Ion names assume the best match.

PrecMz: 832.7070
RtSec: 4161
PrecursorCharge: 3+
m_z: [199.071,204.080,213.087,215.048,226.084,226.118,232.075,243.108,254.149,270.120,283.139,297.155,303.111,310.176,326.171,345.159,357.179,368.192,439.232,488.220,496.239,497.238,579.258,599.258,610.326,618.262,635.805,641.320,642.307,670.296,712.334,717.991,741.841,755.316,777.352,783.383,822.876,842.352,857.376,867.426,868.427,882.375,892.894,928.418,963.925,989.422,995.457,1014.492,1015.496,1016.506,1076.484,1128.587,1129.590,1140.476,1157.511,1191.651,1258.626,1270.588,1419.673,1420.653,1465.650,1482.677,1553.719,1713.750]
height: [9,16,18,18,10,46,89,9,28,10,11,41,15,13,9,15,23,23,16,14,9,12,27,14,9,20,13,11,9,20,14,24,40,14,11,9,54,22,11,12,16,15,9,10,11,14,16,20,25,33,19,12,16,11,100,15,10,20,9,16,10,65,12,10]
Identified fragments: 270.120 [y(2) +HN], 618.262 [y(6)], 755.316 [y(7) +H], 842.352 [y(8) +S], 989.422 [y(9) +F], 1157.511 [y(11) +PA], 579.258 [y(11) 2+], 1270.588 [y(12) +L], 635.805 [y(12) 2+], 1482.677 [y(14) +PD], 741.841 [y(14) 2+], 1553.719 [y(15) +A], 777.352 [y(15) 2+], 1713.750 [y(16) +C[+57.0215]], 857.376 [y(16) 2+], 892.894 [y(17) 2+ +A], 928.418 [y(18) 2+ +A], 963.925 [y(19) 2+ +A], 1076.484 [y(21) 2+ +PQ], 717.991 [y(21) 3+], 232.075 [b(2) +AC[+57.0215]], 345.159 [b(3) +L], 712.334 [b(7)], 783.383 [b(8) +A], 1140.476 [y(11)-NH3], 1465.650 [y(14)-NH3], 204.080 [a(2)], 213.087 [internal PD], 226.118 [internal PQ], 297.155 [internal PQA], 303.111 [internal AAC[+57.0215]], 326.171 [internal PDL], 368.192 [internal PQAA], 439.232 [internal PQAAA], 599.258 [internal PQAAAC[+57.0215]]
Candidate: AC[+57.0215]LPQAAAC[+57.0215]APDLPAFSHGGFSHN [99%]
Formula: C108H158N32O33S2
Theoretical neutral mass: 2495.1110 Da
Mass error: -4.8 ppm
Backbone bonds with an ion: 15 of 23
Protein match: Amine oxidase [copper-containing] 3 (AOC3, Q16853)
Protein positions: 740-763
Species: Homo sapiens
Precursor neutral mass: 2495.099 Da
Stretches of unproven order: A1-C2, P4-Q5, P11-D12, P14-A15, G19-S22, H23-N24

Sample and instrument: Sample organism: Homo sapiens. Experimental condition: material: lung tissue; clinical group: lung adenocarcinoma tumor; method: nanoLC-MS/MS, Q Exactive Plus, data-dependent, label-free. The technique used to fragment the peptides was HCD.